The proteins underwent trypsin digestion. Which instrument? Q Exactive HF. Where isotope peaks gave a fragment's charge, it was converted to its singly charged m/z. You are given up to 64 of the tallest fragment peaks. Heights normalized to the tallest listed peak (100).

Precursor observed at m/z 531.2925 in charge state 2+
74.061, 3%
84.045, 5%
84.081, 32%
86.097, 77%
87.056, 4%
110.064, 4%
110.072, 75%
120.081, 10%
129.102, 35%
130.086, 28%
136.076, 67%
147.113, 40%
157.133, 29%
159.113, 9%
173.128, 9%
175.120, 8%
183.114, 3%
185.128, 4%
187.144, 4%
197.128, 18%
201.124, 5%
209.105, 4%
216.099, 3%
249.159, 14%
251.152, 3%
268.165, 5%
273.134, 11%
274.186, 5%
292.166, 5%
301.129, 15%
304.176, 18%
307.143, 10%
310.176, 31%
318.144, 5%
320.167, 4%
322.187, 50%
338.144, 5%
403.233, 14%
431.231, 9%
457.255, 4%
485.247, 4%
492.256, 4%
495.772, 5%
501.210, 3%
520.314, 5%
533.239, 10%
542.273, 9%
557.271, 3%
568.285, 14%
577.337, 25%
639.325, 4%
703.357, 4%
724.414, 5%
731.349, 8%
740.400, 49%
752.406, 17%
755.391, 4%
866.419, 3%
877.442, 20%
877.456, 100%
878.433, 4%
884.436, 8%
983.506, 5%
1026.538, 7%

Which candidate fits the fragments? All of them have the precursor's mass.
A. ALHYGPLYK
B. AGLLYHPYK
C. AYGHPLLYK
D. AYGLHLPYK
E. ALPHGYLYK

Option A.

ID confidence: secure
Ions assigned:
- Imm-K-NH3, 84.08
- Imm-L/I, 86.10
- Imm-H, 110.07
- y1-H2O, 129.10
- y1-NH3, 130.09
- Imm-Y, 136.08
- y1, 147.11
- a2, 157.13
- b2, 185.13
- int LH, 251.15
- int GPL, 268.17
- int HY-CO, 273.13
- y2-H2O, 292.17
- int HY, 301.13
- b3-H2O, 304.18
- y2, 310.18
- int YGP, 318.14
- b6 2+, 320.17
- b3, 322.19
- int YGPL, 431.23
- a4, 457.26
- b4, 485.25
- y8 2+, 495.77
- y4, 520.31
- b5, 542.27
- y5, 577.34
- b6, 639.33
- a7, 724.41
- y6, 740.40
- b7, 752.41
- y7, 877.46